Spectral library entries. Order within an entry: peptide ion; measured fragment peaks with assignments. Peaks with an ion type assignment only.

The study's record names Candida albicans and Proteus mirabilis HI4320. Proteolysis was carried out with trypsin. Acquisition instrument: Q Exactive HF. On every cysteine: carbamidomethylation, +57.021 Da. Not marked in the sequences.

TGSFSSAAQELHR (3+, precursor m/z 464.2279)
120.081, 1.00 <imm F>
131.081, 0.27 <a2>
158.093, 0.11 <y1-NH3>
159.077, 0.33 <b2>
175.119, 0.72 <y1>
228.098, 0.11 <b3-H2O>
425.265, 0.13 <y3>
554.305, 0.24 <y4>
682.360, 0.11 <y5>
753.397, 0.25 <y6>
824.432, 0.10 <y7>
P(correct): 99%